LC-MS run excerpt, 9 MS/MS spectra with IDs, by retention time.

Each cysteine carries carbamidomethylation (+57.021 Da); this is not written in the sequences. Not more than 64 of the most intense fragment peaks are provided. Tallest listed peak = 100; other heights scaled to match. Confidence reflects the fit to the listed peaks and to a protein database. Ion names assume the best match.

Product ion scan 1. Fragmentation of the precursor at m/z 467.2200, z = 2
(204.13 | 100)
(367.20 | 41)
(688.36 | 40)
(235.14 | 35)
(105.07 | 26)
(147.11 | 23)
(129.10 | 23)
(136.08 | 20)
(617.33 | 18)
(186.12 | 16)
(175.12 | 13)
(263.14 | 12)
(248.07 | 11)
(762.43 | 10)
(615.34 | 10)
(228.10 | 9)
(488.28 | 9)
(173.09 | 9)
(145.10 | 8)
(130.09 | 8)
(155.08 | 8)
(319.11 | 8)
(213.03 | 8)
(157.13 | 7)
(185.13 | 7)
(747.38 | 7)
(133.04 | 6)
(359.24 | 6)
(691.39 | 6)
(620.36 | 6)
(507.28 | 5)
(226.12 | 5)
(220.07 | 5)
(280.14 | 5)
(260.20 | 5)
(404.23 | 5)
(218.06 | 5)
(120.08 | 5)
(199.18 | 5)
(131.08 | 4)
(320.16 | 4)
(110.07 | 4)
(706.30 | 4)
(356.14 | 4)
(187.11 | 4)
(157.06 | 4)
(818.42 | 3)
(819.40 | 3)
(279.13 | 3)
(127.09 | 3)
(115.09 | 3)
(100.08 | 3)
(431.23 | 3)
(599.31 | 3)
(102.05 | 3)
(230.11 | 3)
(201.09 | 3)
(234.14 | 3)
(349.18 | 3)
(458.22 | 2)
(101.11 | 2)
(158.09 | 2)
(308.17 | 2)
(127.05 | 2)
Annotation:
147.11  y1
260.20  y2
615.34  y5
308.17  y5²⁺
218.06  b2
319.11  b3
129.10  y1-H2O
130.09  y1-NH3
133.04  a1
458.22  precursor-H2O²⁺
101.11  immonium K
102.05  immonium E
Top hit: CGTPEELK, probable, 90%
Explained intensity: 15%

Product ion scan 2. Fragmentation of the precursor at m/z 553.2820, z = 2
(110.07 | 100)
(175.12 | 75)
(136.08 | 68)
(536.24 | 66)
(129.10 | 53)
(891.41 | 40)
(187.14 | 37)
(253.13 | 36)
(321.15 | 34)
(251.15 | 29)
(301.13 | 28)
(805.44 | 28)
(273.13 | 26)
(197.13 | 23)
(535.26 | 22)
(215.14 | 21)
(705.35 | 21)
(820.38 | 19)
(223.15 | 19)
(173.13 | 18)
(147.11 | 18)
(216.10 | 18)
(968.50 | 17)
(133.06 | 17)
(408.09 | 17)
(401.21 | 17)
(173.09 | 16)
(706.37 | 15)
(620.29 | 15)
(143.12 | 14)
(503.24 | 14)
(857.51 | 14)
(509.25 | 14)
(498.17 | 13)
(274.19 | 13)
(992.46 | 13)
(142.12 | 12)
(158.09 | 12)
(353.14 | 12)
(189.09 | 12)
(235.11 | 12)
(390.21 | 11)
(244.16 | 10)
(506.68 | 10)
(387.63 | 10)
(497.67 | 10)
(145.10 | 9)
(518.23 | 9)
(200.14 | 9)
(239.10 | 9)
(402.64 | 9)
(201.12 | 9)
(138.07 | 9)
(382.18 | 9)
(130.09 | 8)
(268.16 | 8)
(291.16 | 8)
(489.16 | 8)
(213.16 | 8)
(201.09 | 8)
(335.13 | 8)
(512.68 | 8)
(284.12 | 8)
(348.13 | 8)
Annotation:
175.12  y1
390.21  y3
705.35  y6
820.38  y7
891.41  y8
992.46  y9
215.14  b2
158.09  y1-NH3
197.13  b2-H2O
268.16  b3-H2O
187.14  a2
Top hit: LTADSDISQR, probable, 90%
Explained intensity: 22%

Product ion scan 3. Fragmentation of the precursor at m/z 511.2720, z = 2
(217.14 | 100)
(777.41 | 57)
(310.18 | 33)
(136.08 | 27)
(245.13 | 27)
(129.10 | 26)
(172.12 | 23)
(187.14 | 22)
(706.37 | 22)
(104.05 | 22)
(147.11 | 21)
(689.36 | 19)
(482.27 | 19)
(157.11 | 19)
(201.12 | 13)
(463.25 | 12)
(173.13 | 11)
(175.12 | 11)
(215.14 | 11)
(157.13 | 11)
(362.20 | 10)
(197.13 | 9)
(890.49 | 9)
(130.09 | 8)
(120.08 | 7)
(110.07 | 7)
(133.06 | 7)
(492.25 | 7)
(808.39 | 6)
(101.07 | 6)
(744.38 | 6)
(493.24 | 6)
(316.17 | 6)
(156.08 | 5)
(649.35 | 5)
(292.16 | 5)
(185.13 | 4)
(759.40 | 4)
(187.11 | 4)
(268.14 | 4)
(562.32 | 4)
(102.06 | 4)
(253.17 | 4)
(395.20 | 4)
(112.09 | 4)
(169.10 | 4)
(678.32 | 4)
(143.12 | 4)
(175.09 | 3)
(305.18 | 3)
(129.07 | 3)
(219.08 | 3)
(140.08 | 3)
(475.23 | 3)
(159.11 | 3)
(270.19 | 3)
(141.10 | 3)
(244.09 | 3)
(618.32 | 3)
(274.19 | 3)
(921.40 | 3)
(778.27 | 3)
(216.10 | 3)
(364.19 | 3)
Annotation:
147.11  y1
305.18  y3
362.20  y4
463.25  y5
562.32  y6
649.35  y7
706.37  y8
777.41  y9
890.49  y10
245.13  b2
316.17  b3
129.10  y1-H2O
130.09  y1-NH3
759.40  y9-H2O
217.14  a2
101.07  int AG-CO
129.07  int AG
157.13  int LA-CO
159.11  int SV-CO
169.10  int SV-H2O
173.13  int VT-CO
185.13  int LA
187.11  int SV
201.12  int VT
216.10  int AGS
104.05  immonium M
Top hit: MLAGSVTGGTK, confident, 99%
Explained intensity: 56%

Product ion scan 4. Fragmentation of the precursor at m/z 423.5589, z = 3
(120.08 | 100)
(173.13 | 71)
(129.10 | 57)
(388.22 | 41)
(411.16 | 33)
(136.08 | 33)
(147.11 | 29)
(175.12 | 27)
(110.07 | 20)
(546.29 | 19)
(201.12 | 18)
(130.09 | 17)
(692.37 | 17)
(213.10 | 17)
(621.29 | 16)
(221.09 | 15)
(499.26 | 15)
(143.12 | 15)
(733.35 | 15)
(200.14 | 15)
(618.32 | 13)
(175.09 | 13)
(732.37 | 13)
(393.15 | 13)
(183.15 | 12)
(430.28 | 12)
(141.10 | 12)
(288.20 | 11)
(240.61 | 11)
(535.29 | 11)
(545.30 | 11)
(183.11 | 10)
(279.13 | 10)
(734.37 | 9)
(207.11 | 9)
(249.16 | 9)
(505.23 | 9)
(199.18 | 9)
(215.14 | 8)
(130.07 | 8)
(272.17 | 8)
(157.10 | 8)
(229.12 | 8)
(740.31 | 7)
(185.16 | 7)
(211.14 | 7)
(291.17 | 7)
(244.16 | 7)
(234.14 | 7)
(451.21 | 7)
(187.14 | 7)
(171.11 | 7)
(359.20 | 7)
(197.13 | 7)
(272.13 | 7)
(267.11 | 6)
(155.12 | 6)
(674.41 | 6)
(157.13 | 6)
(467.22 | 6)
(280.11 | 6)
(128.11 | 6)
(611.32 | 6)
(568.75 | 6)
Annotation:
147.11  y1
234.14  y2
291.17  y3
388.22  y4
535.29  y5
267.11  b2
411.16  b4
621.29  b6
734.37  b7
129.10  y1-H2O
130.09  y1-NH3
393.15  b4-H2O
110.07  immonium H
120.08  immonium F
Top hit: HEGSPLLFPGSK, confident, 99%
Explained intensity: 38%

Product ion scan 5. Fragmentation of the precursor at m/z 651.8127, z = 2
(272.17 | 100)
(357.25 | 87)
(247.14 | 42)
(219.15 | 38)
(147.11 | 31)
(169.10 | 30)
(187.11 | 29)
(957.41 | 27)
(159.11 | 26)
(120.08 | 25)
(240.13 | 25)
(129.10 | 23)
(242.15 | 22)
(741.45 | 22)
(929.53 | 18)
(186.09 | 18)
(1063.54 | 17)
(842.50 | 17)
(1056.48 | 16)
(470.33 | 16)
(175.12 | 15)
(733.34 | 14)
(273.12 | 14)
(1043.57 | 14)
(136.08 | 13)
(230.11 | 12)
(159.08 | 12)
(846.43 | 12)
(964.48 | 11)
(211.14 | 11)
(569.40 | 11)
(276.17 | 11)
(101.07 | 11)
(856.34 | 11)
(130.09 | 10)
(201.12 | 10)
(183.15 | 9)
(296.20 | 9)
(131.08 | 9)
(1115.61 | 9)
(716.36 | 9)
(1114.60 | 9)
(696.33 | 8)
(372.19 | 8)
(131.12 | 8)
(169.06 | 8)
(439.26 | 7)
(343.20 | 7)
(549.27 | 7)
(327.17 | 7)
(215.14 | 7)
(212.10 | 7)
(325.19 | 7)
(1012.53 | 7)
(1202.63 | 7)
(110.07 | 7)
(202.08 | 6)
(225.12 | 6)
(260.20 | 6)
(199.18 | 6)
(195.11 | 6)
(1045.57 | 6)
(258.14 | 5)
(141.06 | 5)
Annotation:
175.12  y1
696.33  y6
957.41  y8
1056.48  y9
247.14  b2
273.12  y2-NH3
219.15  a2
120.08  immonium F
Top hit: VFVTCTTGFDR, confident, 99%
Explained intensity: 18%

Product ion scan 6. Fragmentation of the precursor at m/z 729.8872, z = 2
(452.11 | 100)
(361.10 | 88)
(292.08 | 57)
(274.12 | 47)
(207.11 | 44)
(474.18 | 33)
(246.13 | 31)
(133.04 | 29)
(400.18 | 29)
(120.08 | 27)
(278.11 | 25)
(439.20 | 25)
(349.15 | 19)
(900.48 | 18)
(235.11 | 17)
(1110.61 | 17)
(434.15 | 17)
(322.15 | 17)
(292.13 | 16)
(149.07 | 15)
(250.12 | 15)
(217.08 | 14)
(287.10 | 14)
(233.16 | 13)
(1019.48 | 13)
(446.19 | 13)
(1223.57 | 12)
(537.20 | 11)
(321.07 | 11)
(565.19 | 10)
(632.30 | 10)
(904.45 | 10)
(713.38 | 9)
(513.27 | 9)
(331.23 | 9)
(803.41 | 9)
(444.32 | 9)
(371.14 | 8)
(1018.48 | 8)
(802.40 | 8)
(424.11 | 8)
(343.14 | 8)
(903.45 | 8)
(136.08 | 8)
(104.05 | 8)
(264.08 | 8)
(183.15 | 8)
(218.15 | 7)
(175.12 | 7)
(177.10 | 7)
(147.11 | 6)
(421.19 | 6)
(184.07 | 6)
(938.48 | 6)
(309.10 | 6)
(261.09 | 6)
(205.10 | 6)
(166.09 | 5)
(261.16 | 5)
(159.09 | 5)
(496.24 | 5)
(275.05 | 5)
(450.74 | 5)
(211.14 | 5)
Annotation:
147.11  y1
900.48  y8
450.74  y8²⁺
1110.61  y10
278.11  b2
349.15  b3
261.09  b2-NH3
250.12  a2
136.08  immonium Y
Top hit: NYAPLPDINNSIK, probable, 90%
Explained intensity: 11%
Probable co-eluting peptide: SFGFDTAVEEAQR/2 at m/z 728.84, with y1 175.12, b2 235.11, b3 292.13, b4 439.20, y5 632.30, y7 802.40, y8 903.45, y9 1018.48

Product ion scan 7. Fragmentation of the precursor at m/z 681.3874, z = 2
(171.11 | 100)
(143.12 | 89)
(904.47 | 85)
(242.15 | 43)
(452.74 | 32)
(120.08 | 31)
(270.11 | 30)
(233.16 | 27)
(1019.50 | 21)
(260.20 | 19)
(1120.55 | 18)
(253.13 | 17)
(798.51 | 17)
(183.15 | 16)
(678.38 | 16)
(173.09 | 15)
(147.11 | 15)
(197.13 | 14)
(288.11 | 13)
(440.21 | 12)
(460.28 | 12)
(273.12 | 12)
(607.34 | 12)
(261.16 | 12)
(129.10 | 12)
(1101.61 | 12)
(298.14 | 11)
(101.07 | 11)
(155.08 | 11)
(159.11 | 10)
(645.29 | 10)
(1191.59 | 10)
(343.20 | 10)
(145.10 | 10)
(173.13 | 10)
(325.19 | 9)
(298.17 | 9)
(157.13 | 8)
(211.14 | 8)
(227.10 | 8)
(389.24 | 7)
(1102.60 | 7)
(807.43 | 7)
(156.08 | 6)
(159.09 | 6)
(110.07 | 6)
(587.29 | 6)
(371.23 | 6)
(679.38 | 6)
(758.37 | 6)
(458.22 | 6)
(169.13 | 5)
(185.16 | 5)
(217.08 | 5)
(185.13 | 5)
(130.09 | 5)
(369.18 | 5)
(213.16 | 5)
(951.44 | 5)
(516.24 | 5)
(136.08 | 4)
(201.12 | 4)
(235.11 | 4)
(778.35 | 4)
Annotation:
147.11  y1
260.20  y2
798.51  y7
1101.61  y10
261.16  b2
129.10  y1-H2O
130.09  y1-NH3
371.23  y3-NH3
233.16  a2
101.07  immonium Q
120.08  immonium F
Top hit: IFSSEPTVLQLK, probable, 90%
Explained intensity: 17%

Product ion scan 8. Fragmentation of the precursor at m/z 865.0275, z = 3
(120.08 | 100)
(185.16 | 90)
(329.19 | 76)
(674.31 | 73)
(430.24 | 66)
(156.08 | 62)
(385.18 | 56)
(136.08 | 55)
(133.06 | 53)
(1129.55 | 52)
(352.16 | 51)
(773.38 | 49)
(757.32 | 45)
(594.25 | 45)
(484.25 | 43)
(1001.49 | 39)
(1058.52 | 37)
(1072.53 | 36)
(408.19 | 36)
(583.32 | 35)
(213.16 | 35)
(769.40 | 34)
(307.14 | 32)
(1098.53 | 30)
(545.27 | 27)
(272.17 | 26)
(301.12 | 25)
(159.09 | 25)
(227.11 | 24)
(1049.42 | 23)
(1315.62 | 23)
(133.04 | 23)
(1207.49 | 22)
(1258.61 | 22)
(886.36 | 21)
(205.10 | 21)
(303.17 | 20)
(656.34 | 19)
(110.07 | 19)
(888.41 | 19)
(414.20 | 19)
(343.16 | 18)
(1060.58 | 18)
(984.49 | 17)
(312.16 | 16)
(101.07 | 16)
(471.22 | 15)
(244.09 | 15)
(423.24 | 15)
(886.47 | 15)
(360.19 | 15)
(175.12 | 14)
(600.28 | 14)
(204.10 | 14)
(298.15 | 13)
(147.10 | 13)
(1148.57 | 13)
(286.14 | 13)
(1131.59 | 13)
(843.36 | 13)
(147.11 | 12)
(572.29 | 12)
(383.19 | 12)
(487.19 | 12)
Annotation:
147.11  y1
307.14  y2
408.19  y3
594.25  y5
757.32  y6
886.36  y7
1049.42  y8
1207.49  y10
205.10  b2
352.16  b3
120.08  immonium F
133.04  immonium C(cam)
136.08  immonium Y
Top hit: FGFVEASLGCCGTGTYEYGETCK, probable, 90%
Explained intensity: 25%

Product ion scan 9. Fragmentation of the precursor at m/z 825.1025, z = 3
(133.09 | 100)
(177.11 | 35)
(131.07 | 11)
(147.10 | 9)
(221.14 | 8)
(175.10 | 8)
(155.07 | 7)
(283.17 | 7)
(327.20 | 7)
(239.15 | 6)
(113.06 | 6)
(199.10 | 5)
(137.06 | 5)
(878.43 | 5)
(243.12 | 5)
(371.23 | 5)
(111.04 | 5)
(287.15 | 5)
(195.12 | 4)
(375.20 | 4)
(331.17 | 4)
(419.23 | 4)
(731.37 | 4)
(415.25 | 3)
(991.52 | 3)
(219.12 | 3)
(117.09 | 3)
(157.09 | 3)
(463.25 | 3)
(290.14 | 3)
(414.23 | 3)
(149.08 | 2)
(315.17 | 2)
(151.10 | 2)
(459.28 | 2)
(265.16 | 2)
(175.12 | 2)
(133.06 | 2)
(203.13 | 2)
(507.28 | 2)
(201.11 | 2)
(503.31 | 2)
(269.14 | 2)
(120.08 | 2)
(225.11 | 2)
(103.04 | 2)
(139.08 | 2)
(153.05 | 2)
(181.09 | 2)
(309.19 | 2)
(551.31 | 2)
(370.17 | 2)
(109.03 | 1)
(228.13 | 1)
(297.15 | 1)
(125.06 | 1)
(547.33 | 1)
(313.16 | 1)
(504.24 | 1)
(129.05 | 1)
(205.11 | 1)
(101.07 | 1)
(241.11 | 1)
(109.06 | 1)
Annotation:
175.12  y1
290.14  y2
504.24  y4
731.37  y7
878.43  y8
991.52  y9
315.17  b3
414.23  b4
297.15  b3-H2O
101.07  immonium Q
120.08  immonium F
Top hit: VSQVVTSLADPSANIIFGAVVDDR, probable, 90%
Explained intensity: 8%

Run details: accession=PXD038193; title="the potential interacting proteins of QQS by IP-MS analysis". Species of origin: Arabidopsis thaliana. Anthers at flower stages 12-15 were collected; proteins were immunoprecipitated via the FLAG or GFP tag and analysed by LC-MS/MS on an LTQ instrument. Sample conditions: material: anthers; time: flower stage 12-15; genotype: QQS overexpression (35S:QQS-GFP); extract: anti-GFP immunoprecipitation. Proteolytic enzyme: trypsin. The measurements used LTQ as the mass spectrometer and HCD for fragmentation.